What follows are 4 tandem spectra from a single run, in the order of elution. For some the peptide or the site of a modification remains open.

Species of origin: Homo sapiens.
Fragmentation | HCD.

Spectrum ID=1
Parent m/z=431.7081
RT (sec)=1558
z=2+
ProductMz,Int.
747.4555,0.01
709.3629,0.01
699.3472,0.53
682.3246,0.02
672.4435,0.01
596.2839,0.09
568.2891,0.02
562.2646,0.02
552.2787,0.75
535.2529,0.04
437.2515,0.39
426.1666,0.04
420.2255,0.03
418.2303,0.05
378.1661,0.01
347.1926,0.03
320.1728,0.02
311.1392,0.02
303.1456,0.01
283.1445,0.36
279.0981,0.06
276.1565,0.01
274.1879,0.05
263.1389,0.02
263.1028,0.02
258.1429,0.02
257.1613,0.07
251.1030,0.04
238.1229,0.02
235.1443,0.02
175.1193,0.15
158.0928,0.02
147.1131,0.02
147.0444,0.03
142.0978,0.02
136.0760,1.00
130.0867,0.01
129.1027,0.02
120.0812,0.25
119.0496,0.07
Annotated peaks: 175.1193 = y1+ | 274.1879 = y2+ | 437.2515 = y3+ | 552.2787 = y4+ | 699.3472 = y5+ | 311.1392 = b2+ | 426.1666 = b3+ | 158.0928 = y1-NH3+ | 257.1613 = y2-NH3+ | 420.2255 = y3-NH3+ | 535.2529 = y4-NH3+ | 682.3246 = y5-NH3+ | 283.1445 = a2+ | 235.1443 = int YV-CO | 251.1030 = int DY-CO | 263.1028 = int FD | 263.1389 = int YV | 279.0981 = int DY | 378.1661 = int DYV | 120.0812 = imm(F) | 136.0760 = imm(Y)
Interpretation: YFDYVR [0.99]

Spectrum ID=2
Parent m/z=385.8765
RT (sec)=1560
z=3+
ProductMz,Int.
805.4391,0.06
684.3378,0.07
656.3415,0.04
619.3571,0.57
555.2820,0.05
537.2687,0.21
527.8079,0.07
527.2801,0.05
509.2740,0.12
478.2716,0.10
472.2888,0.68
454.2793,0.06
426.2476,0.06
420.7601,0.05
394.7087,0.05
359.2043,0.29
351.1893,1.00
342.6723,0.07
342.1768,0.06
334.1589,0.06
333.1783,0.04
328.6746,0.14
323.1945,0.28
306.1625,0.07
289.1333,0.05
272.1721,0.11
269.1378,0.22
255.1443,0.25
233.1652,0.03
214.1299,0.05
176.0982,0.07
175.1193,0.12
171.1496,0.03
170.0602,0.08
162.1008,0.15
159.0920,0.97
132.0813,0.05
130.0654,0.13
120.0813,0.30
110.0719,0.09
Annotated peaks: 175.1193 = y1+ | 272.1721 = y2+ | 359.2043 = y3+ | 472.2888 = y4+ | 619.3571 = y5+ | 805.4391 = y6+ | 214.1299 = b2+ | 351.1893 = b3+ | 176.0982 = b3++ | 537.2687 = b4+ | 269.1378 = b4++ | 684.3378 = b5+ | 342.6723 = b5++ | 255.1443 = y2-NH3+ | 342.1768 = y3-NH3+ | 454.2793 = y4-H2O+ | 394.7087 = y6-NH3++ | 333.1783 = b3-H2O+ | 334.1589 = b3-NH3+ | 323.1945 = a3+ | 509.2740 = a4+ | 656.3415 = a5+ | 110.0719 = imm(H) | 120.0813 = imm(F) | 159.0920 = imm(W)
Interpretation: RGHWFLSPR [0.99]

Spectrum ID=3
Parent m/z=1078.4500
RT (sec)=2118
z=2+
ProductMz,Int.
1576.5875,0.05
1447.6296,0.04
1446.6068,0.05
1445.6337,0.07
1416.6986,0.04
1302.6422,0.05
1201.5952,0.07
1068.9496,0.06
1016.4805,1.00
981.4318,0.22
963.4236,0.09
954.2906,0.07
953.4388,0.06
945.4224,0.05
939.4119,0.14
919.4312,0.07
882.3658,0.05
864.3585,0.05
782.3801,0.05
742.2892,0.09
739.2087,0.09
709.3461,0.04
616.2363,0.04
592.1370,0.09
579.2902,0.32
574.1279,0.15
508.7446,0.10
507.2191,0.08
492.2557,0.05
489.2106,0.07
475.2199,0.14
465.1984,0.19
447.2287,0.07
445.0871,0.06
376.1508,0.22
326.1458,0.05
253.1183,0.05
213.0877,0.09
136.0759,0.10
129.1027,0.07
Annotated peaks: 492.2557 = y4+ | 579.2902 = y5+ | 919.4312 = y8+ | 1016.4805 = y9+ | 508.7446 = y9++ | 136.0759 = imm(Y)
Interpretation: SC[Carbamidomethyl]NTEFN[Deamidated]TGQPPQDSPYGR [0.25] or SC[Carbamidomethyl]N[Deamidated]TEFNTGQPPQDSPYGR [0.20] or SC[Carbamidomethyl]NTEFNTGQ[Deamidated]PPQDSPYGR [0.15] or something unlisted [0.40]
The doubt is over which residue is modified.

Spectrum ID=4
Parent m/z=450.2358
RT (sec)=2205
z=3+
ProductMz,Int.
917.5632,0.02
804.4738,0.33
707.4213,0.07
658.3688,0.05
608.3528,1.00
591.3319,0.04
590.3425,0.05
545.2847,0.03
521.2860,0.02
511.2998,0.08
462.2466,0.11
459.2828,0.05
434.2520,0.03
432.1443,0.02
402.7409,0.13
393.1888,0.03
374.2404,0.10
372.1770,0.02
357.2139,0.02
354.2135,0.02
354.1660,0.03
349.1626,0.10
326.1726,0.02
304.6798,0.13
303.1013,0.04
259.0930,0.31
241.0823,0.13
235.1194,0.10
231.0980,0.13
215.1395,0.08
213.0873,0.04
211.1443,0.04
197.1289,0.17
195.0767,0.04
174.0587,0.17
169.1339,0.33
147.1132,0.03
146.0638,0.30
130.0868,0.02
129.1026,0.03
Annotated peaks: 147.1132 = y1+ | 374.2404 = y3+ | 511.2998 = y4+ | 608.3528 = y5+ | 304.6798 = y5++ | 707.4213 = y6+ | 354.2135 = y6++ | 804.4738 = y7+ | 402.7409 = y7++ | 917.5632 = y8+ | 459.2828 = y8++ | 174.0587 = b1+ | 303.1013 = b2+ | 432.1443 = b3+ | 129.1026 = y1-H2O+ | 130.0868 = y1-NH3+ | 357.2139 = y3-NH3+ | 591.3319 = y5-NH3+ | 146.0638 = a1+ | 169.1339 = int PV-CO | 197.1289 = int PV | 211.1443 = int LP | 231.0980 = int EE-CO | 235.1194 = int PH | 241.0823 = int EE-H2O | 259.0930 = int EE | 349.1626 = int PHN | 354.1660 = int EEL-H2O | 372.1770 = int EEL | 462.2466 = int PHNI | 545.2847 = int PVPHN | 658.3688 = int PVPHNI
Interpretation: [Acetyl]-MEELPVPHNIK [0.99]